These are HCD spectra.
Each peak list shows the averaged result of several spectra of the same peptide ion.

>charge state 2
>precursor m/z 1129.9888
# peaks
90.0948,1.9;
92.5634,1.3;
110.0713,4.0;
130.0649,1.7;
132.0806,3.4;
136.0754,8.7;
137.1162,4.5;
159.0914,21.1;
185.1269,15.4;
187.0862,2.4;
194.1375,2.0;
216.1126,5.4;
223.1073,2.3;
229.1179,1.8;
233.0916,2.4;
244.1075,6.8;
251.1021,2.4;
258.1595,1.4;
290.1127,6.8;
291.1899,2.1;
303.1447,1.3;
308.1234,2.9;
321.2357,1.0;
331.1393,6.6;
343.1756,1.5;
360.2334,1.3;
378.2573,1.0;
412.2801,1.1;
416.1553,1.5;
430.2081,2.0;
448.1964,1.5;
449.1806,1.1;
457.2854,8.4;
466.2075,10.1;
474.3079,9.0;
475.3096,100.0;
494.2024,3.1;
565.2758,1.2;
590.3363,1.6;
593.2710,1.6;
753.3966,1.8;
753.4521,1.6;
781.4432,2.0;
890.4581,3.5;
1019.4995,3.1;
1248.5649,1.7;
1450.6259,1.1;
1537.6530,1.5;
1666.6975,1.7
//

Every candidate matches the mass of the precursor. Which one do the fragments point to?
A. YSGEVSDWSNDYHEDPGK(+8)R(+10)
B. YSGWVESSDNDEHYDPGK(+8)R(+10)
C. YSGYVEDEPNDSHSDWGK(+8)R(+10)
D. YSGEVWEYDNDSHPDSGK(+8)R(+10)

B, peptide YSGWVESSDNDEHYDPGK(+8)R(+10). The b and y ions that match come to 9 for A, 16 for B, 5 for C and 6 for D.

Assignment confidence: 0.99
Peak labels: [(185.1269, "y1"), (321.2357, "y2"), (378.2573, "y3"), (475.3096, "y4"), (590.3363, "y5"), (753.3966, "y6"), (890.4581, "y7"), (1019.4995, "y8"), (1248.5649, "y10"), (1450.6259, "y12"), (1537.6530, "y13"), (1666.6975, "y14"), (251.1021, "b2"), (308.1234, "b3"), (494.2024, "b4"), (593.2710, "b5"), (233.0916, "b2-H2O"), (290.1127, "b3-H2O"), (223.1073, "a2"), (466.2075, "a4"), (565.2758, "a5"), (194.1375, "int(GK(+8))"), (216.1126, "int(GW-CO)"), (229.1179, "int(VE)"), (244.1075, "int(GW)"), (291.1899, "int(PGK(+8))"), (331.1393, "int(SGW)"), (343.1756, "int(GWV)"), (416.1553, "int(HYD)"), (430.2081, "int(SGWV)"), (110.0713, "imm. H"), (136.0754, "imm. Y"), (159.0914, "imm. W")]